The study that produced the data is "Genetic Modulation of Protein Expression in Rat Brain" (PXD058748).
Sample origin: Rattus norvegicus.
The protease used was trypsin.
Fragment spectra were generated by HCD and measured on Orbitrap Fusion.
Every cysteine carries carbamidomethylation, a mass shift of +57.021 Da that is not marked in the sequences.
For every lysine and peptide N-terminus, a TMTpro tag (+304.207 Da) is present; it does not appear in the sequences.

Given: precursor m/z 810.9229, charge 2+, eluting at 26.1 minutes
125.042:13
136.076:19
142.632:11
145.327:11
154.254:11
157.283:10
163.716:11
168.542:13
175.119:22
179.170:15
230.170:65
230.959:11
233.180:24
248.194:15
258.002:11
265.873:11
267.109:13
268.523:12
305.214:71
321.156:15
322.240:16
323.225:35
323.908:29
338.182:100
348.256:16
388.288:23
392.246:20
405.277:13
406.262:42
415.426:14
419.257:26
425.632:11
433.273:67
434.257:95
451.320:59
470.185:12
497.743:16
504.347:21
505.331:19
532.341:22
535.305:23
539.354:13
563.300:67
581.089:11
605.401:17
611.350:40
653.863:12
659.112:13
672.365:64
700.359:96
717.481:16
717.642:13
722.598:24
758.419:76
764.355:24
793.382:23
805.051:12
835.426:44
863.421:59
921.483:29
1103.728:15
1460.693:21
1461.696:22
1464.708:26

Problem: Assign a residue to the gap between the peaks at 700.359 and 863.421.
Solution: Subtraction gives 163.062, which matches the residue mass of tyrosine (Y) (163.063).

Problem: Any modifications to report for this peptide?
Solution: No modifications to list.

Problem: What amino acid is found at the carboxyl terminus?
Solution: K, lysine.

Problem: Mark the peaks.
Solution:
136.08: imm. Y
305.21: tag ion
406.26: a1
434.26: b1
451.32: y1
535.31: a2
563.30: b2
611.35: y2
672.37: a3
700.36: b3
758.42: y3
835.43: a4
863.42: b4
921.48: y4

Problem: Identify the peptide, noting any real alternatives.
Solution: EEHYFCK
Match probability: 98%

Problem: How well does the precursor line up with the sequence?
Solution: m/z calculated: 810.9204. Resulting error: +3.0 ppm.

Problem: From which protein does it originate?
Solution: ADP-ribose glycohydrolase MACROD1 (Macrod1, Q8K4G6), residues 44 to 50; number of other genes with the same peptide: 1.

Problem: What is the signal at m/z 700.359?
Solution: m/z 700.359, ion b3, the first 3 residues (EEH), charge 1+.